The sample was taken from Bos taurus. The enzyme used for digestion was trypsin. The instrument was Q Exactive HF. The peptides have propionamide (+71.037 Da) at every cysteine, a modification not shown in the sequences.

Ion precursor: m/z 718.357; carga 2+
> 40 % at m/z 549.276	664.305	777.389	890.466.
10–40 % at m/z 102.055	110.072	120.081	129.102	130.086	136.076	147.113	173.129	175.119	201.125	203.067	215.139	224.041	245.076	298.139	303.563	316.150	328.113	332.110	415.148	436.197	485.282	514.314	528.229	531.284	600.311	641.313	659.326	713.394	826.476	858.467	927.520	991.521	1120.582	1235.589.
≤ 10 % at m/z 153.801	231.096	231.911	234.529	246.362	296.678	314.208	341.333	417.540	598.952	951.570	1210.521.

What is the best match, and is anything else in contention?
* LSDETLLDIM[+15.9949]NR (99%)

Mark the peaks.
777.389 y6
664.305 y5
890.466 y7
549.276 y4
600.311 y5-CH4SO
713.394 y6-CH4SO
991.521 y8
528.229 b5-H2O
173.129 a2
175.119 y1
826.476 y7-CH4SO
316.150 b3
927.520 y8-CH4SO
298.139 b3-H2O
201.125 b2
332.110 internal-SDE
436.197 y3
485.282 y4-CH4SO
245.076 internal-DE
1235.589 y10
215.139 internal-TL
203.067 internal-SD
1120.582 y9
659.326 b6
641.313 b6-H2O
102.055 immonium E
231.096 internal-ET

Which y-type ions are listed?
y1, y3, y4, y5, y6, y7, y8, y9 and y10.

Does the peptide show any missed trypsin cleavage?
No.

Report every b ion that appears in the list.
b2, b3 and b6.

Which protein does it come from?
Hexokinase-1 (HK1, P27595), residues 31 to 42.